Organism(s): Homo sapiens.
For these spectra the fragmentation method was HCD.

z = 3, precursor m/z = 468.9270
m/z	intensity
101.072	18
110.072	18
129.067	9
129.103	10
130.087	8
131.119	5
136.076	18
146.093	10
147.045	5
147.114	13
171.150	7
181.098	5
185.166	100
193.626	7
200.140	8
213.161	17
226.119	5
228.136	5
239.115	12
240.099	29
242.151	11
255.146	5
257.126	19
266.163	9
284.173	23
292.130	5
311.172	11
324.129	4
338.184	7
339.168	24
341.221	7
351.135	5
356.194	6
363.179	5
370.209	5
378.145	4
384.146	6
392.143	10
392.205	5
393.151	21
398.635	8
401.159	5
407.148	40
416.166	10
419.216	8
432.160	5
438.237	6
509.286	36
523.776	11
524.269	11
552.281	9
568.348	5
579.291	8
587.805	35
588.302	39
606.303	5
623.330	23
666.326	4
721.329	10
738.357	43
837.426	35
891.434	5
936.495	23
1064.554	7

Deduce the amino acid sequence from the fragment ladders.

The precursor ion (m/z 468.9270, charge 3+) has a neutral mass of 1403.759 Da.

y ions: C-terminus first, starting mass water plus a proton (19.018):
y1 147.114: +128.096 = K
y2 284.173: +137.059 = H
y4 509.286: +225.113 = possibly P + Q (order not shown)
y5 623.330: +114.044 = N
y6 738.357: +115.027 = D
y7 837.426: +99.069 = V
y8 936.495: +99.069 = V
y9 1064.554: +128.059 = Q
MH+ minus the last y ion: 340.21 = a gap that this step does not resolve

The b series is read from the N-terminus and starts from a proton (1.007):
b2 213.161: +212.154 = possibly L/I + V (order not shown)
b3 341.221: +128.060 = Q
b5 568.348: +227.127 = possibly A + R, or L/I + N, or Q + V (order not shown)

Partial sequence: {212.154}QQVVDN{225.113}HK.

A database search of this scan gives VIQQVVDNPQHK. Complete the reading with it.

212.154 Da is VI, whose residues add up to 212.152.
225.113 Da is PQ, whose residues add up to 225.111.
Peptide mass: 1403.752 Da (calculated).

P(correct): 0.99
Assignments: Q immonium = 101.07 | H immonium = 110.07 | y1-H2O = 129.10 | y1-NH3 = 130.09 | y1 = 147.11 | a2 = 185.17 | internal QV-CO = 200.14 | b2 = 213.16 | internal PQ = 226.12 | internal QV = 228.14 | internal IQ = 242.15 | y4^2 = 255.15 | internal QQ = 257.13 | y2-H2O = 266.16 | y2 = 284.17 | b3 = 341.22 | internal QQV = 356.19 | internal PQH = 363.18 | internal IQQ = 370.21 | y7^2 = 419.22 | y4 = 509.29 | y9-H2O^2 = 523.78 | y9-NH3^2 = 524.27 | b5 = 568.35 | y10-H2O^2 = 587.81 | y10-NH3^2 = 588.30 | y5-NH3 = 606.30 | y5 = 623.33 | y6-NH3 = 721.33 | y6 = 738.36 | y7 = 837.43 | y8 = 936.50 | y9 = 1064.55